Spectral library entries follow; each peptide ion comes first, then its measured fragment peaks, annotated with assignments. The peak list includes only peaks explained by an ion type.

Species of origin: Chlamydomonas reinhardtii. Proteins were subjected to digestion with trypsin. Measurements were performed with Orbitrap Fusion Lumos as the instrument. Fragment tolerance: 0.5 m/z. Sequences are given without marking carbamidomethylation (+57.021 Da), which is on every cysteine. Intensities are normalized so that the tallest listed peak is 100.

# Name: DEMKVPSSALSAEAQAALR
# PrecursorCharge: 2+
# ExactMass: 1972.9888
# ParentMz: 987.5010
m/z | Int. | assignment
175.17 | 4 | y1
217.13 | 4 | a2
245.09 | 20 | b2
288.23 | 2 | y2
359.21 | 3 | y3
376.18 | 7 | b3
377.07 | 1 | b3 13C
430.33 | 2 | y4
504.20 | 3 | b4
575.21 | 3 | a5
585.27 | 9 | b5-H2O
603.32 | 22 | b5
629.42 | 9 | y6
630.31 | 2 | y6 13C
829.49 | 3 | y8
916.56 | 6 | y9
917.56 | 1 | y9 13C
1029.66 | 5 | y10
1100.67 | 3 | y11
1187.73 | 4 | y12
1274.71 | 4 | y13
1275.77 | 2 | y13 13C
1353.83 | 5 | y14-H2O
1371.78 | 100 | y14
1372.81 | 53 | y14 13C
1470.86 | 7 | y15
1471.78 | 8 | y15 13C
How sure: very strong

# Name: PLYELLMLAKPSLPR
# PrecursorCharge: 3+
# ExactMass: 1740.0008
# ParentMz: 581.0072
m/z | Int. | assignment
157.06 | 26 | y1-H2O
175.11 | 23 | y1
183.11 | 50 | a2
211.18 | 18 | b2
385.13 | 23 | y3 or y7 2+
507.18 | 22 | y9 2+
563.28 | 25 | y10 2+
569.34 | 100 | y5
570.35 | 32 | y5 13C
616.32 | 22 | b5
697.38 | 37 | y6
768.42 | 26 | y7
822.43 | 33 | y14 2+
860.51 | 24 | b7
How sure: very strong

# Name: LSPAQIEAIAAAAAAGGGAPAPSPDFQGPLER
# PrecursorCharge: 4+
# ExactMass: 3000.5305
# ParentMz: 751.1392
m/z | Int. | assignment
175.15 | 24 | y1
201.14 | 24 | b2
514.29 | 21 | y4
529.79 | 63 | y9 2+
571.37 | 61 | y5
572.39 | 25 | y5 13C
610.35 | 33 | b6
699.41 | 25 | y6
705.87 | 19 | y13 2+
723.46 | 25 | b17-H2O 2+
810.47 | 24 | b8
846.44 | 52 | y7
923.58 | 18 | b9
924.59 | 25 | y20-H2O 2+
961.48 | 26 | y8
994.63 | 27 | b10
1058.60 | 100 | y9
1059.59 | 38 | y9 13C
1065.64 | 24 | b11
1145.60 | 30 | y10
1146.61 | 17 | y10 13C
1242.69 | 90 | y11
1410.80 | 38 | y13
1411.77 | 38 | y13 13C
How sure: very strong

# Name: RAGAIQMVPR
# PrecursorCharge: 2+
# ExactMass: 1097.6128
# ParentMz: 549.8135
m/z | Int. | assignment
104.21 | 12 | Imm-M
129.17 | 31 | a1
175.22 | 49 | y1
211.20 | 13 | b2-NH3
272.18 | 40 | y2
299.21 | 31 | b6 2+
356.38 | 11 | b4
452.44 | 13 | b5-NH3
469.35 | 14 | b5
502.42 | 14 | y4
541.03 | 22 | prec-H2O 2+
580.38 | 16 | b6-NH3
597.37 | 69 | b6
598.40 | 16 | b6 13C
630.38 | 16 | y5
700.48 | 29 | a7
711.44 | 21 | b7-NH3
728.47 | 77 | b7
729.43 | 19 | b7 13C
743.54 | 11 | y6
827.53 | 88 | b8
828.52 | 25 | b8 13C
871.56 | 34 | y8
925.59 | 16 | y9-NH3
942.65 | 100 | y9
943.61 | 45 | y9 13C
How sure: very strong

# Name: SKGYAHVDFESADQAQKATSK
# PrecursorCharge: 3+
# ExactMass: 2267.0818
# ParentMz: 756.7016
m/z | Int. | assignment
216.16 | 59 | b2
234.12 | 61 | y2
335.20 | 36 | y3
406.30 | 89 | y4
422.34 | 26 | y12 3+ or y8-H2O 2+
568.26 | 48 | y11 2+ or b10 2+
611.74 | 48 | b11 2+ or y17 3+
644.41 | 47 | b6
662.47 | 55 | y6
725.40 | 38 | b7-H2O
733.42 | 100 | y7
743.46 | 48 | b7
840.45 | 31 | b8-H2O
858.44 | 34 | b8
861.47 | 27 | y8
881.53 | 51 | y16 2+
976.52 | 28 | y9
1009.03 | 27 | b19-H2O 2+
1047.58 | 33 | y10
1134.51 | 53 | b10 or y11
1221.59 | 26 | b11
1292.72 | 31 | b12
1525.82 | 34 | y14
How sure: very strong

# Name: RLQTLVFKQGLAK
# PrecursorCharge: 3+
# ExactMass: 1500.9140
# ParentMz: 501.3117
m/z | Int. | assignment
129.08 | 56 | y1-H2O or a1
147.11 | 21 | y1
218.25 | 16 | y2
270.21 | 16 | b2
370.20 | 10 | a3 or y4-H2O
388.27 | 16 | y4
396.19 | 6 | y7 2+
398.16 | 17 | b3
471.31 | 14 | a4
481.25 | 17 | b4-H2O
498.34 | 10 | y5-H2O
499.29 | 100 | b4
516.30 | 18 | y5
586.31 | 23 | b10 2+
612.44 | 75 | b5
613.44 | 16 | b5 13C
644.52 | 29 | y6
645.46 | 15 | y6 13C
711.49 | 35 | b6
712.43 | 16 | b6 13C
774.44 | 7 | y7-NH3
791.49 | 24 | y7
792.54 | 15 | y7 13C
858.54 | 19 | b7
890.60 | 13 | y8
How sure: very strong